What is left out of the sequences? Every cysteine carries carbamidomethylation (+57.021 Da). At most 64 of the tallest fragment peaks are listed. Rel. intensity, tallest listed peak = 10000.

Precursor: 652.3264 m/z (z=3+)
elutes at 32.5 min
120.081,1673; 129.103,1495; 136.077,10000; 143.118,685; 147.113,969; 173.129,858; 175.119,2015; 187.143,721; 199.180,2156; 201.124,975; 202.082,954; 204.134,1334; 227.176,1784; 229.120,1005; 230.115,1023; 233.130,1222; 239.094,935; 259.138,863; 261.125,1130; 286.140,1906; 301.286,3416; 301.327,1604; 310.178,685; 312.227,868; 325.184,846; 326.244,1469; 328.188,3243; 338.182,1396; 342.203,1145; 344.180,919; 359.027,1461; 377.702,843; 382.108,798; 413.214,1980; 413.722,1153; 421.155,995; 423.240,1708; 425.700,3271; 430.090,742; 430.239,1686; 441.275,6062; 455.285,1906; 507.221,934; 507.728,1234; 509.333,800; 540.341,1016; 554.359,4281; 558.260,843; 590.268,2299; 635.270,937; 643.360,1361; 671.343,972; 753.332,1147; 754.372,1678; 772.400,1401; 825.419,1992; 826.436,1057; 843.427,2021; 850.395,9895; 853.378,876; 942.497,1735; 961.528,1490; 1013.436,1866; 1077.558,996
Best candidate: SHLYGITAVYPYCPTGR, 99%
Modified residues: only the fixed ones
Calculated monoisotopic mass: 1953.9407 Da
Mass error: +8.5 ppm
Intensity explained: 43%
Bonds covered: 11 of 16
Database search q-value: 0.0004
Protein: Nidogen-2 (NID2, Q14112)
Residues: 1358-1374
Species: Homo sapiens
Observed mass: 1953.957 Da
Order not fixed by the main ion series: S1-L3, Y4-G5, P14-G16
Assignments: 136.08 = immonium Y, 175.12 = y1, 338.18 = b3, 377.70 = b7-H2O^2+, 413.21 = y4-NH3, 421.16 = PYC internal, 425.70 = y7^2+, 430.24 = y4, 507.22 = y8^2+, 558.26 = b5, 590.27 = y5, 671.34 = b6, 753.33 = y6, 754.37 = b7-H2O, 772.40 = b7, 825.42 = b8-H2O, 843.43 = b8, 850.40 = y7, 942.50 = b9, 1013.44 = y8

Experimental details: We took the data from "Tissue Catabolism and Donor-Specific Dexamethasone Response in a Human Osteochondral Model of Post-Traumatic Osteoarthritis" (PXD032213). The biological source of the sample is Homo sapiens. Experimental condition: material: explant culture medium; clinical group: normal (Collins grade 0-1); treatment: mechanical injury + TNF-alpha/IL-6/sIL-6R; dose: 60% strain impact; 25 ng/mL TNF-alpha + 50 ng/mL IL-6 + 250 ng/mL sIL-6R; time: pooled medium days 3-21; medium: low-glucose phenol red-free DMEM. Enzyme used for proteolysis: trypsin. Fragmentation was carried out by HCD, with Q Exactive HF-X as the instrument.